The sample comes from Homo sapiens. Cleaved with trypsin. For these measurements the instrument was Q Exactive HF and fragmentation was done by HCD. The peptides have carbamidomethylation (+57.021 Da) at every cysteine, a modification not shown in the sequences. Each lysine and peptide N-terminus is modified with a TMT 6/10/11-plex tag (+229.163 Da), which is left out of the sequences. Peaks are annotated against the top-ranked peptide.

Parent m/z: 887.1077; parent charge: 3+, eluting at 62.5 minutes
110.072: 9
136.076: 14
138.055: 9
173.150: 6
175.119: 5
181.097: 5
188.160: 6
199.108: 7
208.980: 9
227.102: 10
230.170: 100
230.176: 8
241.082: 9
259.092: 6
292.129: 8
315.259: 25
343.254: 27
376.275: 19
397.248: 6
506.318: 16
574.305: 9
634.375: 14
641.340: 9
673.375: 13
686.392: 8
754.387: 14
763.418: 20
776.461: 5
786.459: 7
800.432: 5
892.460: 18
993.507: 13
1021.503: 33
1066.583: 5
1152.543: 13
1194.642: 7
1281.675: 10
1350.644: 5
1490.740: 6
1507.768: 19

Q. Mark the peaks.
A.
ion	m/z
cleaved tag	230.170
b6	1021.503
b1	343.254
a1	315.259
b4	763.418
y1	376.275
y12	1507.768
b5	892.460
b2	506.318
y12^2	754.387
immonium Y	136.076
b3	634.375
b7	1152.543
a6	993.507
int. PE	227.102
y10	1281.675
int. EE-18	241.082
y10^2	641.340
int. YQ	292.129
int. PE-28	199.108
y9	1194.642
int. EE	259.092
y12-17	1490.740
y4^2	397.248
y7	1066.583
y4-17	776.461

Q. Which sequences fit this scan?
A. IYQEEEMPESGAGSEFNRK
Assignment confidence: 99%
Alternatives: n/a

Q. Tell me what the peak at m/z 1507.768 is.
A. Peak m/z 1507.768 -> y12: the last 12 residues (PESGAGSEFNRK), charge 1+.

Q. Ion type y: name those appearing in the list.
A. y1, y4, y7, y9, y10 and y12.